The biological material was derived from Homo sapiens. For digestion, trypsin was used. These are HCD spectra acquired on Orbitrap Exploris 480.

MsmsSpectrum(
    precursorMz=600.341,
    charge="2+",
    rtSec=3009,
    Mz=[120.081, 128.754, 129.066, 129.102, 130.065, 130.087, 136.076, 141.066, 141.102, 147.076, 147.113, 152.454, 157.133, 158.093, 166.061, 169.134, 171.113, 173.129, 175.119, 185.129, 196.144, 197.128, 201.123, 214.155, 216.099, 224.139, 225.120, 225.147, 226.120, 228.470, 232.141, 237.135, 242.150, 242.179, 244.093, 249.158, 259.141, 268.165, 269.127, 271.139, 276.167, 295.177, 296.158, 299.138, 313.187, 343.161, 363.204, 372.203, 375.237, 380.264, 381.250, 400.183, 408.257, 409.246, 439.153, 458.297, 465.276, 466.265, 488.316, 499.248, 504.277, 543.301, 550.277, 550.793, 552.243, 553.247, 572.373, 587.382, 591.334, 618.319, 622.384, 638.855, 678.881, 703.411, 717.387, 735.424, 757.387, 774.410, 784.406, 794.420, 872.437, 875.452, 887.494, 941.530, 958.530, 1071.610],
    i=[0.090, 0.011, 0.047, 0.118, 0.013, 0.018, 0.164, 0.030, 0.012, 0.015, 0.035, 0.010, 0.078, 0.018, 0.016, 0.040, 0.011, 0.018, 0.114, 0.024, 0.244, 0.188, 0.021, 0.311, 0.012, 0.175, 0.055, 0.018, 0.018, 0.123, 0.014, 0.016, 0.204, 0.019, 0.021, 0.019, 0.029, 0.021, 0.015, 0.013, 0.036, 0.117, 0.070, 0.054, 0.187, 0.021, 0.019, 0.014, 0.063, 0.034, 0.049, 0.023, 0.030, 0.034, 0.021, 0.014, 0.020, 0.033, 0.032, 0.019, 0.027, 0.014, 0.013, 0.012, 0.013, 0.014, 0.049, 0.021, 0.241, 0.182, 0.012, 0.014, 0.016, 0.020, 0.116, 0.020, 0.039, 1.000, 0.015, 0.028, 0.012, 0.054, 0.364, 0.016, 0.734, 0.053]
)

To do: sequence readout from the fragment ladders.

The precursor's neutral mass is 1198.667 Da, given m/z 600.341 and charge 2+.

y series, C-terminal end first, starting from the mass of water plus a proton (19.018):
y1 175.119: +156.101 = R
y2 276.167: +101.048 = T
y3 375.237: +99.070 = V
y4 504.277: +129.040 = E
y5 618.319: +114.042 = N
y6 717.387: +99.068 = V
y7 774.410: +57.023 = G
y8 887.494: +113.084 = L/I
y9 958.530: +71.036 = A
y10 1071.610: +113.080 = L/I
Difference between MH+ and the last y ion: 128.06 = Q

From a start of one proton (1.007), the b ions read from the N-terminal end:
b2 242.150: +241.143 = possibly L/I + Q
b3 313.187: +71.037 = A

The matching sequence is QLAIGVNEVTR, which has a calculated mass of 1198.667 Da. The masses do not tell L from I, so that choice is not read from the ladders.

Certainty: confident
Marked peaks:
* 157.133 = internal LA-CO
* 158.093 = y1-NH3
* 171.113 = internal IG
* 173.129 = internal VT-CO
* 175.119 = y1
* 185.129 = internal LA
* 201.123 = internal VT
* 214.155 = a2
* 216.099 = internal NE-CO
* 224.139 = b2-H2O
* 242.150 = b2
* 244.093 = internal NE
* 259.141 = y2-NH3
* 271.139 = internal GVN
* 276.167 = y2
* 295.177 = b3-H2O
* 296.158 = b3-NH3
* 313.187 = b3
* 343.161 = internal VNE
* 375.237 = y3
* 400.183 = internal GVNE
* 408.257 = b4-H2O
* 409.246 = b4-NH3
* 466.265 = b5-NH3
* 504.277 = y4
* 591.334 = prec-H2O^2
* 618.319 = y5
* 717.387 = y6
* 757.387 = y7-NH3
* 774.410 = y7
* 887.494 = y8
* 958.530 = y9
* 1071.610 = y10